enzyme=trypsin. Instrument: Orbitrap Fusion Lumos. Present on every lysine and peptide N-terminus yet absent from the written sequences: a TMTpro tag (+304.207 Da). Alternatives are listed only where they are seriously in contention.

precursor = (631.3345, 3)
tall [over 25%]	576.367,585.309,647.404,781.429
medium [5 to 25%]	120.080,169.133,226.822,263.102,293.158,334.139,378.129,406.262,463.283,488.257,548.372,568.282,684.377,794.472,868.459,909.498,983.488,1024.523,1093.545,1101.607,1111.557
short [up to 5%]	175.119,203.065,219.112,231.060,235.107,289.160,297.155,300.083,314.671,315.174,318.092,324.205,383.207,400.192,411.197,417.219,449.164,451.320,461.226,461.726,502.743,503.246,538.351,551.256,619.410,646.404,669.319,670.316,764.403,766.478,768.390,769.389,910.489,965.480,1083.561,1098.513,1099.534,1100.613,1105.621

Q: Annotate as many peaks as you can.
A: 120.080 (immonium F); 175.119 (y1); 203.065 (DS internal); 219.112 (AF internal); 231.060 (DD internal); 235.107 (FD-CO internal); 263.102 (FD internal); 289.160 (y2); 293.158 (y5(2+)); 297.155 (PAQ internal); 300.083 (DDS-H2O internal); 318.092 (DDS internal); 334.139 (AFD internal); 378.129 (FDD internal); 400.192 (y3-NH3); 406.262 (b1); 411.197 (PAQN internal); 417.219 (y3); 449.164 (AFDD internal); 463.283 (b2); 488.257 (y4); 548.372 (a3); 568.282 (y5-NH3); 576.367 (b3); 585.309 (y5); 619.410 (a4); 647.404 (b4); 684.377 (y6); 764.403 (y7-NH3); 766.478 (a5); 781.429 (y7); 794.472 (b5); 868.459 (y8); 909.498 (b6); 965.480 (y9-H2O); 983.488 (y9); 1024.523 (b7); 1083.561 (a8); 1093.545 (b8-H2O); 1098.513 (y10); 1111.557 (b8)

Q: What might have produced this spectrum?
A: TGIAFDDSPVPAQNR (secure)